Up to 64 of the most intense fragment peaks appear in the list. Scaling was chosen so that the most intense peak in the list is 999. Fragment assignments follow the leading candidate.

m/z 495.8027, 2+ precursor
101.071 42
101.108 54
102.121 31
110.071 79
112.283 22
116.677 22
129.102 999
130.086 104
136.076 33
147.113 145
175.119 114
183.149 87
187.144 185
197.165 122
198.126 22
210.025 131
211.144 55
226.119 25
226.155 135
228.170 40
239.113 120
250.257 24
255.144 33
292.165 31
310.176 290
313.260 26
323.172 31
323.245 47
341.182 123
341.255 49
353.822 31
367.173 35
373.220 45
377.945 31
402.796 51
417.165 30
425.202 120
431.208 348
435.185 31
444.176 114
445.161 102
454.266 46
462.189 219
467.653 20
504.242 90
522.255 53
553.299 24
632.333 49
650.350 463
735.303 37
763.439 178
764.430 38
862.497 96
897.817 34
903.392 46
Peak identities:
147.113,y(1)
310.176,y(2)
425.202,y(3)
553.299,y(4)
650.350,y(5)
763.439,y(6)
862.497,y(7)
228.170,b(2)
341.255,b(3)
129.102,y(1)-H2O
130.086,y(1)-NH3
292.165,y(2)-H2O
632.333,y(5)-H2O
373.220,y(6)-H2O++
211.144,b(2)-NH3
323.245,b(3)-H2O
101.108,a(1)
313.260,a(3)
341.182,internal PKD
454.266,internal IPKD
504.242,internal PKDY
136.076,imm(Y)
Plausible peptides:
1. KVIPKDYK (confident, 99%)
Mods: none | Molecular formula: C47H79N11O12 | Theoretical neutral mass: 989.5910 Da | Mass error: -0.1 ppm | Matched intensity: 56% | Backbone bonds with an ion: 7 of 7

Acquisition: Species sampled: Homo sapiens. Recorded for this sample: material: ejaculated spermatozoa. The peptides come from proteins digested with trypsin. The method of fragmentation was HCD.